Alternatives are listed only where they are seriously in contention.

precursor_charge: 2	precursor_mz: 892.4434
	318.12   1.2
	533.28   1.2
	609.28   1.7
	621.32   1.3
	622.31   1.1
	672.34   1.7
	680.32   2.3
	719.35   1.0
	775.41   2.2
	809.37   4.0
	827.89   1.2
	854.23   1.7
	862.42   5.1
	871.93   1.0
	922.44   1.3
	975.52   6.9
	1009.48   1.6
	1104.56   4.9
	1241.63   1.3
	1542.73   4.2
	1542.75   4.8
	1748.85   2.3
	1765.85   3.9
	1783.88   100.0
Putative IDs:
  IQAETHEISEIVVC[Carbamidomethyl]R (fairly confident, 90%)
Chemical formula: C75H126N22O26S; Precursor error: -11.9 ppm; Matched intensity: 87%; Bonds covered: 7 of 14; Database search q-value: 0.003; Precursor neutral mass: 1782.872 Da; Specificity: one end was not made by the enzyme; Stretches of unproven order: I1-Q2, A3-T5, E10-I11, V12-R15
Ion assignments: 318.12 y2-NH3, 533.28 y4, 621.32 y10++, 680.32 b6, 775.41 y6, 809.37 b7, 862.42 y7, 922.44 b8, 975.52 y8, 1009.48 b9, 1104.56 y9, 1241.63 y10, 1542.75 y13, 1783.88 p

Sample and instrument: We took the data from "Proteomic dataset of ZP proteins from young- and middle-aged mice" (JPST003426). The sample material stems from Mus musculus. Recorded for this sample: material: zona pellucida from MII oocytes. Protein cleavage by trypsin.